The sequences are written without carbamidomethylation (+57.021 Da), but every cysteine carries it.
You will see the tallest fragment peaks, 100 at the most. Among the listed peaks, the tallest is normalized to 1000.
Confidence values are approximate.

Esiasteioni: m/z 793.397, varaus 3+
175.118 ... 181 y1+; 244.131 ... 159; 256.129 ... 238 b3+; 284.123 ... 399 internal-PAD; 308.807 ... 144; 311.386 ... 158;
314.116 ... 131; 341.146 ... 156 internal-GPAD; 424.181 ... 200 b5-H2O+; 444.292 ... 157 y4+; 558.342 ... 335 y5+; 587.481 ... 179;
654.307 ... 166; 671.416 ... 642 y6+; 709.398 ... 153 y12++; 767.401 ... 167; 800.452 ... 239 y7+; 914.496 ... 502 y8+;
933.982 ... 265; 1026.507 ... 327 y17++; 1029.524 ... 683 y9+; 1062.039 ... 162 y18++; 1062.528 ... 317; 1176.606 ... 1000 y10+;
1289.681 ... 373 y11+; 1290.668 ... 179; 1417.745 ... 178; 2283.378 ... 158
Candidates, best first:
1) TGPADAFWDKLFDNELNGLVR [firm]
Chemical formula: C108H160N28O33
Calculated monoisotopic mass: 2377.1703 Da
Cleavages seen: 12 of 20

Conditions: Taxon: Aspergillus brasiliensis CBS 101740. Sample details: strain: CBS 101740; material: conidia; treatment: untreated control; dose: 0 J/cm2. Digested with trypsin. The measurements were made on Q Exactive HF.